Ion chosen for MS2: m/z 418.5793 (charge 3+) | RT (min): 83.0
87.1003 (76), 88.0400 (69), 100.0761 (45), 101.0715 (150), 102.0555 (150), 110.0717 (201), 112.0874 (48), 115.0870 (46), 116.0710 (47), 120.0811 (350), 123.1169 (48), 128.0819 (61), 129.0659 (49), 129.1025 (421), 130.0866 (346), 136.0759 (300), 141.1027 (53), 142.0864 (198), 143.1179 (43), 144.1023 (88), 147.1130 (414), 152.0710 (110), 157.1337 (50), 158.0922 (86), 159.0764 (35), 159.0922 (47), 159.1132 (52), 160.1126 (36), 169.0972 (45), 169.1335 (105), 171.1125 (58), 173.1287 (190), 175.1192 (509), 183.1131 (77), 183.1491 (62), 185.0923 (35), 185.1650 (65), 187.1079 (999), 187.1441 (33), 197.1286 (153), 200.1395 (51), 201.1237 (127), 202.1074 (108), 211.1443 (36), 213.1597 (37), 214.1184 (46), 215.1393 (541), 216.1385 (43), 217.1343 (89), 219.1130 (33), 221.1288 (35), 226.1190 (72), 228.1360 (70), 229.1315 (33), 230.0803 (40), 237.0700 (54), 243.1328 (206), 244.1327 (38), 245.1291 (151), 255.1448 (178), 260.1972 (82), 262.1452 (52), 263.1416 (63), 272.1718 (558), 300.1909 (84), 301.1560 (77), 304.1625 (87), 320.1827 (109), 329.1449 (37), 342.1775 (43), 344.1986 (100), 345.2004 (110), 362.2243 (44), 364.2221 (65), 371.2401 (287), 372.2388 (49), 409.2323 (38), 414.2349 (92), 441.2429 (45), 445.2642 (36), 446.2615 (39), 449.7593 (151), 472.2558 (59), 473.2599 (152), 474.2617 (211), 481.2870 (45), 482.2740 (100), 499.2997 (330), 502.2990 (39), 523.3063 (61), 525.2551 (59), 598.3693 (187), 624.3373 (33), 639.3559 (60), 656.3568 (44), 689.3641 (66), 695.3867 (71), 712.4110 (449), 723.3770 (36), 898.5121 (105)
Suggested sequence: IELK[Carboxymethyl]NVQVPR (0.75) / other (0.25)
Observed mass: 1252.716 Da
Labelled peaks:
- imm. Q, 101.0715
- imm. E, 102.0555
- imm. R-NH3, 112.0874
- y1-NH3, 158.0922
- y1, 175.1192
- a2, 215.1393
- b2, 243.1328
- y2-NH3, 255.1448
- y2, 272.1718
- int(NVQ), 342.1775
- y3, 371.2401
- int(LK[Carboxymethyl]N), 414.2349
- y7-NH3 2+, 441.2429
- y7 2+, 449.7593
- y4-H2O, 481.2870
- y4-NH3, 482.2740
- y4, 499.2997
- y5, 598.3693
- b5, 656.3568
- y6-NH3, 695.3867
- y6, 712.4110
- y7, 898.5121

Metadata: The study's record names Caenorhabditis elegans and Homo sapiens. Cleavage enzyme: trypsin. Fragment spectra were generated by HCD and measured on Q Exactive HF.